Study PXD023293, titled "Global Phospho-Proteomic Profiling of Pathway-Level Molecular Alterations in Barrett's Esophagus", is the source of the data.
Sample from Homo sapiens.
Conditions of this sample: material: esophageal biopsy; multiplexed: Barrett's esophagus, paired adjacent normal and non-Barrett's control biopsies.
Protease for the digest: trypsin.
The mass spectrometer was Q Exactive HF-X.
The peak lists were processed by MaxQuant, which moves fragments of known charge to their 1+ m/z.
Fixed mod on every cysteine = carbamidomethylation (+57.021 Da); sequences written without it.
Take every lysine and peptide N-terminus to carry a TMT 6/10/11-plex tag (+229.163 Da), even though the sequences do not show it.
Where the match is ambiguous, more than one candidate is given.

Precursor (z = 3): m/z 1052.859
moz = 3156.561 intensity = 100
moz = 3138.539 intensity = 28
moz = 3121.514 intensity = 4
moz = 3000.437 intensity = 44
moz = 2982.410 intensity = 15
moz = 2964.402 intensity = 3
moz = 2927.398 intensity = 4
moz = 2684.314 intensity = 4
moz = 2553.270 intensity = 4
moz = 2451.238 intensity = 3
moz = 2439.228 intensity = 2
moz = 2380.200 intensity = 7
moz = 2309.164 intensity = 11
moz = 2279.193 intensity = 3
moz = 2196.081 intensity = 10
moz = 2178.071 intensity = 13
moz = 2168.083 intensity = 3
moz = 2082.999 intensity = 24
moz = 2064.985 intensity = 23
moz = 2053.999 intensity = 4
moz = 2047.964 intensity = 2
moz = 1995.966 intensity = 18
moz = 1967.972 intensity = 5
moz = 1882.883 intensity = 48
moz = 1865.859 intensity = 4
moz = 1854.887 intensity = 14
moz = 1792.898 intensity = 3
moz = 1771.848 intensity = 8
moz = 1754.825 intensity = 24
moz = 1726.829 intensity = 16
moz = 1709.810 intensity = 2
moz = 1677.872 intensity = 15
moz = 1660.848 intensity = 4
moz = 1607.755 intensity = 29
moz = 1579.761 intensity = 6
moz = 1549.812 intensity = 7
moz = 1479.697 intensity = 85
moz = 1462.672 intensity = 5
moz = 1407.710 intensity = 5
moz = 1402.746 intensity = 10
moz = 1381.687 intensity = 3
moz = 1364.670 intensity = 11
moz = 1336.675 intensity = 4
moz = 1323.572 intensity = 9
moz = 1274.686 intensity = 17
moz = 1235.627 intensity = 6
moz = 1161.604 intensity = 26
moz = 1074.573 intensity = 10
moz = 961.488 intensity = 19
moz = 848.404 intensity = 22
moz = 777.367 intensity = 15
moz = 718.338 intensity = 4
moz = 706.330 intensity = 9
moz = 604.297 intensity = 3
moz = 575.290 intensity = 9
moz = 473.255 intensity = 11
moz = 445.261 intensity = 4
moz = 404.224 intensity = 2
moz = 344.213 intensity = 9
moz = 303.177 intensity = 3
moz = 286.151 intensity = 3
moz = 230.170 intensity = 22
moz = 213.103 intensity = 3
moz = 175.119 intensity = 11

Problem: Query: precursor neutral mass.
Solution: Mass (neutral) 3155.555 Da, computed as (m/z − 1.00728) × 3.

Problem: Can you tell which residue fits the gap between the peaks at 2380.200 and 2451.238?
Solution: The residue matching the gap of 71.038 is alanine (A), residue mass 71.037.

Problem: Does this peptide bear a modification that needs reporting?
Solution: No, nothing to report.

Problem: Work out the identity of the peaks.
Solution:
- 175.119: y1
- 303.177: y2
- 404.224: y3
- 575.290: y5
- 706.330: y6
- 777.367: y7
- 848.404: y8
- 961.488: y9
- 1074.573: y10
- 1161.604: y11
- 1274.686: y12
- 1402.746: y13
- 1549.812: y14
- 1677.872: y15
- 1792.898: y16
- 2279.193: y18
- 2439.228: y19
- 2553.270: y20
- 2684.314: y21
- 344.213: b1
- 473.255: b2
- 604.297: b3
- 718.338: b4
- 1235.627: b6
- 1364.670: b7
- 1479.697: b8
- 1607.755: b9
- 1754.825: b10
- 1882.883: b11
- 1995.966: b12
- 2082.999: b13
- 2196.081: b14
- 2309.164: b15
- 2380.200: b16
- 2451.238: b17
- 286.151: y2-NH3
- 1660.848: y15-NH3
- 1462.672: b8-NH3
- 1865.859: b11-NH3
- 2064.985: b13-H2O
- 2178.071: b14-H2O
- 445.261: a2
- 1336.675: a7
- 1579.761: a9
- 1726.829: a10
- 1854.887: a11
- 1967.972: a12
- 2168.083: a14
- 3156.561: prec
- 230.170: tag ion

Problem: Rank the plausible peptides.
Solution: {"NEMNCKEDQFQLSLLAAMGNTQR": "confident, 99%"}

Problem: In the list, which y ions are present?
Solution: y1, y2, y3, y5, y6, y7, y8, y9, y10, y11, y12, y13, y14, y15, y16, y18, y19, y20 and y21.